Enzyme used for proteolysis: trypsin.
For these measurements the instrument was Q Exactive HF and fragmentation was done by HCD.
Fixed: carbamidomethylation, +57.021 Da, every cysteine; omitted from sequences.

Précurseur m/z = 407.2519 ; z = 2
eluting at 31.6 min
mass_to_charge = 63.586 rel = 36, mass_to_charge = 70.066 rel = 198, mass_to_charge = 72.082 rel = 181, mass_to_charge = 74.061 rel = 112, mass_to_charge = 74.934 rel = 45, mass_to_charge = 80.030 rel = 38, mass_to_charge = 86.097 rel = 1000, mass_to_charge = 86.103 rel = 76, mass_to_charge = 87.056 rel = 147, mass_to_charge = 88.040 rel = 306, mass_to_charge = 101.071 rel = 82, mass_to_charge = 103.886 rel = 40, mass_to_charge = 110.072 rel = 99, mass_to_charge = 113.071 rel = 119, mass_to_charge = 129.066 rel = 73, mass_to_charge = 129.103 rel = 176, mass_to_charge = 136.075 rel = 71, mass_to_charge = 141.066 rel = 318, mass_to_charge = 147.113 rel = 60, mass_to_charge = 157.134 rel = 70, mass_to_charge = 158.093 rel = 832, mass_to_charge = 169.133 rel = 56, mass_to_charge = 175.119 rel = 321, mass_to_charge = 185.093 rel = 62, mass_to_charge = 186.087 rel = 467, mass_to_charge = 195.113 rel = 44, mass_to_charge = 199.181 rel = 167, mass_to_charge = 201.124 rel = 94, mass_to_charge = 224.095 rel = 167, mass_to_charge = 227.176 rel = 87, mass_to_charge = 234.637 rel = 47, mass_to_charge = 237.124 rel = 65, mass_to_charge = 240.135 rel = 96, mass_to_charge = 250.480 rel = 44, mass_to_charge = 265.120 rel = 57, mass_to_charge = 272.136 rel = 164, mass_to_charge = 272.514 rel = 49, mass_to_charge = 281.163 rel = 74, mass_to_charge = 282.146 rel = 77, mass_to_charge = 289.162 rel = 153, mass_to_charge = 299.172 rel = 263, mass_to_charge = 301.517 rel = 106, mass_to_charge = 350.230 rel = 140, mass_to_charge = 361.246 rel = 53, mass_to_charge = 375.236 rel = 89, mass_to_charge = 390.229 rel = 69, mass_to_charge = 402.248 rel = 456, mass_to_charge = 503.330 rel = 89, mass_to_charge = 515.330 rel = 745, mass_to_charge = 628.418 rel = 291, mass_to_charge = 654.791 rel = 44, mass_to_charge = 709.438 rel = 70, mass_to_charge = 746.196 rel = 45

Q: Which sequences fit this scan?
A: {"NALLINR": "99%"}

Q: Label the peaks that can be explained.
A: 86.097 (imm L/I); 87.056 (a1); 158.093 (a2); 175.119 (y1); 186.087 (b2); 199.181 (int LL-CO); 227.176 (int LL); 272.136 (y2-NH3); 281.163 (b3-H2O); 282.146 (b3-NH3); 289.162 (y2); 299.172 (b3); 350.230 (y6++); 402.248 (y3); 515.330 (y4); 628.418 (y5)

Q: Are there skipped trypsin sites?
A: No.

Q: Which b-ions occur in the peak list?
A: b2 and b3.

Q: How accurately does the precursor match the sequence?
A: Referenced to the computed m/z of 407.2507, the error is +3.0 ppm.

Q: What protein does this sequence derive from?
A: 8-oxoguanine deaminase (OGH68_30125, A0ABY6IE61), residues 347 to 353.